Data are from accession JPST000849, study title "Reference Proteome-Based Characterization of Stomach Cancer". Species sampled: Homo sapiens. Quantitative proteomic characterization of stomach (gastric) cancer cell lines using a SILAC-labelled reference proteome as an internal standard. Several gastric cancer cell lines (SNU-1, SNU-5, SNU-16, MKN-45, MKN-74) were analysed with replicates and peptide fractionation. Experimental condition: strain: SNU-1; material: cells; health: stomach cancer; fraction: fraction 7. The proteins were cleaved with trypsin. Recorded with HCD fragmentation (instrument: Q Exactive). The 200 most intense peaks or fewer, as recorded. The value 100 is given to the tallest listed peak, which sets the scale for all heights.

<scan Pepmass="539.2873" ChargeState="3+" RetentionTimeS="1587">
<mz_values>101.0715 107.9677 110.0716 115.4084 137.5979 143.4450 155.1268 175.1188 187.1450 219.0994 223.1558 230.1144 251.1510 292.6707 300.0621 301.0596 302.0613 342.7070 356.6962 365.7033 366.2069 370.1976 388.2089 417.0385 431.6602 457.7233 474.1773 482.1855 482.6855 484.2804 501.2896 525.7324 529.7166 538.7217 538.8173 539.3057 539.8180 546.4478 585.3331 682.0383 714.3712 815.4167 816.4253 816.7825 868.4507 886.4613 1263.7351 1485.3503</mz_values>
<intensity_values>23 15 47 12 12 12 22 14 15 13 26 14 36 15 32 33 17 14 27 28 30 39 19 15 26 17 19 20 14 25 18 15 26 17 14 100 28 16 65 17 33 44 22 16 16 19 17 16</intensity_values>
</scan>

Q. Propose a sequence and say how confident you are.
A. HIHITQATETTTTR(+6.02) (0.99)

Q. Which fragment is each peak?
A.
- 101.0715: immonium Q
- 110.0716: immonium H
- 223.1558: a2
- 230.1144: internal TQ
- 251.1510: b2
- 292.6707: b5-H2O++
- 356.6962: b6-H2O++
- 365.7033: b6++
- 366.2069: y3-NH3
- 370.1976: b3-H2O
- 388.2089: b3
- 484.2804: y4
- 501.2896: b4
- 585.3331: y5
- 714.3712: y6
- 815.4167: y7
- 816.4253: y7 isotope
- 868.4507: y8-H2O
- 886.4613: y8